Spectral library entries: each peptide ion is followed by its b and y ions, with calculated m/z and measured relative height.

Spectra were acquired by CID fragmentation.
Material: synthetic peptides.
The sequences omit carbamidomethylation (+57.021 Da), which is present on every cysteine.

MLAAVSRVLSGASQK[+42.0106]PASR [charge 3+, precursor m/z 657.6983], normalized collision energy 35
215.6241, 1 y4^2 / 245.1318, 5 b2 / 262.1510, 3 y2 / 300.6768, 6 y5^2
316.1689, 3 b3 / 333.1881, 2 y3 / 364.7061, 3 y6^2 / 365.2074, 3 b7^2
387.2061, 3 b4 / 408.2221, 10 y7^2 / 414.7416, 7 b8^2 / 430.2408, 75 y4
443.7407, 6 y8^2 / 471.2837, 6 b9^2 / 472.2514, 9 y9^2 / 486.2745, 4 b5
514.7997, 4 b10^2 / 515.7675, 15 y10^2 / 543.3104, 11 b11^2 / 572.3094, 6 y11^2
573.3065, 7 b6 / 578.8290, 12 b12^2 / 600.3464, 40 y5 / 621.8437, 4 y12^2
622.3450, 19 b13^2 / 686.3743, 11 b14^2 / 699.8942, 4 y13^2 / 728.4050, 12 y6
729.4076, 7 b7 / 743.4102, 13 y14^2 / 771.4271, 100 b15^2 / 792.9445, 7 y15^2
815.4370, 17 y7 / 819.9534, 14 b16^2 / 828.4760, 14 b8 / 855.4720, 22 b17^2
863.9816, 16 y17^2 / 886.4741, 8 y8 / 898.9880, 4 b18^2 / 920.5236, 9 y18^2
941.5601, 13 b9 / 943.4955, 6 y9 / 1028.5922, 7 b10 / 1030.5276, 12 y10
1085.6135, 2 b11 / 1156.6506, 7 b12 / 1371.7413, 2 b14

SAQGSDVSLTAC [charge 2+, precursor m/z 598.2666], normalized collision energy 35
179.0485, 8 y1 / 250.0856, 11 y2 / 287.1350, 1 b3 / 344.1565, 2 b4
351.1333, 35 y3 / 431.1885, 12 b5 / 464.2173, 22 y4 / 546.2155, 10 b6
551.2494, 100 y5 / 645.2839, 71 b7 / 650.3178, 8 y6 / 732.3159, 17 b8
765.3447, 21 y7 / 845.4000, 41 b9 / 852.3768, 2 y8 / 909.3982, 9 y9
946.4476, 21 b10 / 1017.4847, 20 b11

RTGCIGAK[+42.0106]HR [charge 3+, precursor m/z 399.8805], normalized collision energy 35
129.5817, 1 b2^2 / 158.0924, 1 b3^2 / 175.1190, 15 y1 / 238.1077, 9 b4^2
241.6453, 16 y3^2 / 258.1561, 3 b2 / 277.1639, 14 y4^2 / 294.6497, 7 b5^2
305.6746, 63 y5^2 / 312.1779, 39 y2 / 315.1775, 6 b3 / 323.1605, 18 b6^2
358.6790, 5 b7^2 / 362.2166, 17 y6^2 / 442.2320, 5 y7^2 / 443.7318, 3 b8^2
470.7427, 2 y8^2 / 475.2082, 100 b4 / 482.2834, 52 y3 / 512.2613, 23 b9^2
521.2665, 22 y9^2 / 553.3205, 39 y4 / 588.2922, 21 b5 / 610.3420, 89 y5
645.3137, 26 b6 / 716.3508, 7 b7 / 723.4260, 4 y6 / 886.4564, 6 b8

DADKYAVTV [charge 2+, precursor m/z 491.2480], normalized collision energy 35
187.0713, 7 b2 / 219.1339, 58 y2 / 297.1319, 4 b5^2 / 302.0983, 3 b3
318.2024, 8 y3 / 382.1847, 2 b7^2 / 389.2395, 3 y4 / 398.2160, 2 y7^2
430.1932, 5 b4 / 432.7085, 57 b8^2 / 433.7346, 3 y8^2 / 552.3028, 5 y5
593.2566, 4 b5 / 664.2937, 16 b6 / 680.3978, 5 y6 / 763.3621, 100 b7
795.4247, 22 y7 / 864.4098, 43 b8

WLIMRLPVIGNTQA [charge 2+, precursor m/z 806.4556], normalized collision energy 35
300.1707, 5 b2 / 319.1612, 3 y3 / 413.2547, 3 b3 / 490.2256, 7 y5
544.2952, 1 b4 / 561.8464, 3 b9^2 / 590.3572, 2 b10^2 / 600.3319, 4 y11^2
603.3097, 20 y6 / 647.3787, 9 b11^2 / 656.8739, 10 y12^2 / 697.9025, 12 b12^2
700.3963, 25 b5 / 702.3781, 10 y7 / 713.4160, 6 y13^2 / 761.9318, 100 b13^2
799.4308, 11 y8 / 813.4804, 19 b6 / 910.5331, 4 b7 / 912.5149, 10 y9
1009.6016, 36 b8 / 1068.6160, 3 y10 / 1122.6857, 59 b9 / 1179.7070, 6 b10
1199.6565, 10 y11 / 1293.7500, 6 b11 / 1312.7406, 5 y12 / 1394.7977, 8 b12
1425.8246, 1 y13

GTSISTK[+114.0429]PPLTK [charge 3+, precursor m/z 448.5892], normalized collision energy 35
159.0764, 7 b2 / 248.1605, 1 y2 / 278.1787, 34 y5^2 / 359.1925, 5 b4
361.2445, 1 y3 / 395.2087, 29 b7^2 / 399.2476, 9 y6^2 / 458.2973, 10 y4
493.2875, 33 y8^2 / 547.2722, 2 b6 / 549.8295, 16 y9^2 / 555.3501, 100 y5
593.3455, 76 y10^2 / 599.3273, 1 b11^2 / 789.4101, 5 b7

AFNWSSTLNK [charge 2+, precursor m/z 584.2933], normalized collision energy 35
219.1128, 20 b2 / 261.1557, 11 y2 / 333.1557, 24 b3 / 374.2398, 8 y3
475.2875, 71 y4 / 519.2350, 35 b4 / 548.7747, 11 y9^2 / 562.3195, 39 y5
606.2671, 15 b5 / 649.3515, 100 y6 / 693.2991, 6 b6 / 794.3468, 3 b7
835.4308, 62 y7 / 907.4308, 7 b8 / 949.4738, 97 y8 / 1021.4738, 11 b9

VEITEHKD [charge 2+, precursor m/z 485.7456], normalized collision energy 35
229.1183, 73 b2 / 262.1397, 7 y2 / 342.2024, 10 b3 / 355.1794, 12 b6^2
371.6901, 39 y6^2 / 399.1987, 15 y3 / 419.2269, 19 b7^2 / 436.2114, 26 y7^2
443.2500, 9 b4 / 528.2413, 9 y4 / 572.2926, 3 b5 / 629.2889, 54 y5
709.3515, 8 b6 / 742.3730, 100 y6 / 871.4156, 6 y7

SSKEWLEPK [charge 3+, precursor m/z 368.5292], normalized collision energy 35
147.1128, 13 y1 / 175.0713, 11 b2 / 187.1077, 3 y3^2 / 216.6081, 3 b4^2
243.6497, 14 y4^2 / 244.1656, 79 y2 / 303.1663, 3 b3 / 309.6477, 25 b5^2
336.6894, 8 y5^2 / 373.2082, 7 y3 / 430.7111, 33 b7^2 / 432.2089, 6 b4
465.2582, 64 y7^2 / 479.2375, 3 b8^2 / 486.2922, 38 y4 / 508.7742, 100 y8^2
618.2882, 19 b5 / 672.3715, 3 y5 / 731.3723, 8 b6 / 801.4141, 2 y6

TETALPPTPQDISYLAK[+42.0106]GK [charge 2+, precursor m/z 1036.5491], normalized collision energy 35
516.2664, 5 b5 / 778.9196, 100 y14^2 / 808.4564, 2 y7 / 811.4196, 2 b8
835.4616, 4 y15^2 / 921.5404, 4 y8 / 1261.6787, 4 y11 / 1264.6420, 1 b12
1459.7792, 2 y13 / 1556.8319, 48 y14